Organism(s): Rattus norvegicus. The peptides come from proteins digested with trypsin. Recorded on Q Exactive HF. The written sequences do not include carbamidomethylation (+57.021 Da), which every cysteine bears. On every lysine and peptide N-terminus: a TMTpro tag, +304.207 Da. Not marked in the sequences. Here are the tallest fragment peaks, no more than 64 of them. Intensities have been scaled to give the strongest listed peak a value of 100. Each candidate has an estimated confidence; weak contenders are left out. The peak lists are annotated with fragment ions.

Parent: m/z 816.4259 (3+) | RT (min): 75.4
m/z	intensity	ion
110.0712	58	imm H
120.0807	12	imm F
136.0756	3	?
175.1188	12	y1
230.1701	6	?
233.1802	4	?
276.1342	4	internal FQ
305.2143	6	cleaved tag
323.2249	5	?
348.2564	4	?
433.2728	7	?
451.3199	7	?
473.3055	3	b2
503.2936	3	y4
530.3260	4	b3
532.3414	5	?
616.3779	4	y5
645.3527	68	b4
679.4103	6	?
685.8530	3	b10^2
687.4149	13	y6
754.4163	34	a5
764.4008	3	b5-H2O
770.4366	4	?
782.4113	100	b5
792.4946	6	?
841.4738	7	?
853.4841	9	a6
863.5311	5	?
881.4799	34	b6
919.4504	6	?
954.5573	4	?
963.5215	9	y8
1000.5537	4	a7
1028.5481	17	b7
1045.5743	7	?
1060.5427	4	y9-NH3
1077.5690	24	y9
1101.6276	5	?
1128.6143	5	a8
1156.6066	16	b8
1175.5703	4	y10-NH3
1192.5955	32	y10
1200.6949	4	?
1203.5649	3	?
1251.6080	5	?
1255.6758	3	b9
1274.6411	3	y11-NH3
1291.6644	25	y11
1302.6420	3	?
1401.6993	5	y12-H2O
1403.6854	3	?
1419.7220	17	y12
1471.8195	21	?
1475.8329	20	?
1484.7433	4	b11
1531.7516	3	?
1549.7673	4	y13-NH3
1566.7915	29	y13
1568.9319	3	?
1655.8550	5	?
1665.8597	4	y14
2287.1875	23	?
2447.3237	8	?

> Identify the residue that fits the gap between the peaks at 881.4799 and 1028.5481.
The gap comes to 147.0682. The residue that fits is phenylalanine (F), residue mass 147.0684.

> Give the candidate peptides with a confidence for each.
1. PAGDHVFQVDNFEALNTIR [99%]

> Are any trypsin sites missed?
Zero.

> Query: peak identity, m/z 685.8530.
m/z 685.8530 is due to b10^2, that is, the first 10 residues (PAGDHVFQVD), charge 2+.

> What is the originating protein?
Integrin subunit alpha D (Itgam, A0A0G2K4L8), residues 307 to 325; it is shared, with other genes numbering 2.

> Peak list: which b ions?
b2, b3, b4, b5, b6, b7, b8, b9, b10 and b11.